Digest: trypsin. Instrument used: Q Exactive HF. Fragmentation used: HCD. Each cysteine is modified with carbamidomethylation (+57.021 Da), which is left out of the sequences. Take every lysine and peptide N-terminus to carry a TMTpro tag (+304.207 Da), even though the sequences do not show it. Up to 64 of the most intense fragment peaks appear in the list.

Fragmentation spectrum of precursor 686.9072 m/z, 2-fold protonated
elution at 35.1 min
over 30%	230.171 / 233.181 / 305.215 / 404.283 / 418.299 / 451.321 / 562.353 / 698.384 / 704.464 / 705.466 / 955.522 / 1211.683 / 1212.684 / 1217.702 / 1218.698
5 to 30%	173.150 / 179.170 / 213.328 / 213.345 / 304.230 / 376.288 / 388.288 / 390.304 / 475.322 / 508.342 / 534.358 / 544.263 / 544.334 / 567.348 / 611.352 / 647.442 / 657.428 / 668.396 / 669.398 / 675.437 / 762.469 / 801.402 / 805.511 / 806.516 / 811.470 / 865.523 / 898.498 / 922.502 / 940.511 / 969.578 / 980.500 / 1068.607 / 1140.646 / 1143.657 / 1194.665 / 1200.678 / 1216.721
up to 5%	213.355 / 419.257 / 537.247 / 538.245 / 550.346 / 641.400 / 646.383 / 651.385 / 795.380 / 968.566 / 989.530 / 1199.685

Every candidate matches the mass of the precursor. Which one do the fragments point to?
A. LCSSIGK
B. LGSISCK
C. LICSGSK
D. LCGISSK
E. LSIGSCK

The answer is B.

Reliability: 90%
Labelled peaks: 451.321 -> y1+ +K | 611.352 -> y2+ +C | 698.384 -> y3+ +S | 811.470 -> y4+ +I | 898.498 -> y5+ +S | 955.522 -> y6+ +G | 418.299 -> b1+ +L | 475.322 -> b2+ +G | 562.353 -> b3+ +S | 675.437 -> b4+ +I | 762.469 -> b5+ +S | 922.502 -> b6+ +C | 657.428 -> b4-H2O+ | 390.304 -> a1+ | 534.358 -> a3+ | 647.442 -> a4+ | 305.215 -> intact tag